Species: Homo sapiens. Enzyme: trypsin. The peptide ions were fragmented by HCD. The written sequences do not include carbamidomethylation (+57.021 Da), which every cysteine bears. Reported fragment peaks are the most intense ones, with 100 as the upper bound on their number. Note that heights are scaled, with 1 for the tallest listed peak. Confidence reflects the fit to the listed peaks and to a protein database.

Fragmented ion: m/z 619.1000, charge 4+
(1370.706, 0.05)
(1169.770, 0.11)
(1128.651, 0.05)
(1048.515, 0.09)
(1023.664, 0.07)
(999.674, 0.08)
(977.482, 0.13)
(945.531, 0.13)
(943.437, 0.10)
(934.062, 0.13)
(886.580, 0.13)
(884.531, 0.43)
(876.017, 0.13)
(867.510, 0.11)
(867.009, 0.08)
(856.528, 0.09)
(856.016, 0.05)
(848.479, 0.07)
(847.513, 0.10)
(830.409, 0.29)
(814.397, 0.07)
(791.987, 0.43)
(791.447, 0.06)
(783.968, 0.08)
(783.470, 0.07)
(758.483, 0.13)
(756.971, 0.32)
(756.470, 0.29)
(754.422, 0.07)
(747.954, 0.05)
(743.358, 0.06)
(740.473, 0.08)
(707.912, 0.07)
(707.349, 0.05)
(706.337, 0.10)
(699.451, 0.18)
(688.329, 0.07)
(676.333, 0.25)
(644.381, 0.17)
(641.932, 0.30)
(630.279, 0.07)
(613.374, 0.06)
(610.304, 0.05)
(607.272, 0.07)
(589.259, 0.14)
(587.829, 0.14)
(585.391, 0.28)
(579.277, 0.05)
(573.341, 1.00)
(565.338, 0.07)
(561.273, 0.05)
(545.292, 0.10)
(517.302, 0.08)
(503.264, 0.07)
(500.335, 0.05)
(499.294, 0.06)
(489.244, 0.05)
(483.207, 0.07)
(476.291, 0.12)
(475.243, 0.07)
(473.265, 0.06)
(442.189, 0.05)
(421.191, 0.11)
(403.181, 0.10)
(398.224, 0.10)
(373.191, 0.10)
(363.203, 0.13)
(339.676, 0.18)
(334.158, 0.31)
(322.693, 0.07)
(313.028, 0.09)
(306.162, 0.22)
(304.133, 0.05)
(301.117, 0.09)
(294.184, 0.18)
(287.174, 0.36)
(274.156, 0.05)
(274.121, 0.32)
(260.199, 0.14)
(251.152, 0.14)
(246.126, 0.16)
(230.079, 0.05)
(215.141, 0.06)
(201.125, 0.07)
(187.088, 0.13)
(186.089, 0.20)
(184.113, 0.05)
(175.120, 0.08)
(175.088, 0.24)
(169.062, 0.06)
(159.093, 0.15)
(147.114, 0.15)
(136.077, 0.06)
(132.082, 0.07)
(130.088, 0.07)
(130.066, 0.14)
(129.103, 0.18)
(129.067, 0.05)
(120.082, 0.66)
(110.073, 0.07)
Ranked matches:
1. FWSWVGQANDIGLLKLKQELK (confidence 0.99)
PTMs: none | Molecular formula: C117H181N29O30 | Monoisotopic mass: 2472.3529 Da | Species: Homo sapiens | Measured neutral mass: 2472.371 Da
Labelled peaks: immonium F (120.082), y14++ (791.987), y16++ (884.531), y13++ isotope (756.971), b2 (334.158), y11++ (641.932), y13++ (756.470), y10++ (585.391), a2 (306.162), y1-H2O (129.103), y12++ (699.451), immonium W (159.093), y1 (147.114), y2 (260.199), b4-H2O (589.259), y17++ (934.062), y7 (886.580), y16-NH3++ (876.017), y6 (758.483), b3 (421.191), y10 (1169.770), int(SWV) (373.191), b3-H2O (403.181), b5 (706.337), int(AND) (301.117), y4 (517.302), y6-H2O (740.473), y8 (999.674), y14-NH3++ isotope (783.968), b5-H2O (688.329), b4 (607.272), y1-NH3 (130.088), y14-NH3++ (783.470), y4-H2O (499.294), a4 (579.277), y15++ (856.016), y13-NH3++ (747.954), y8++ (500.335)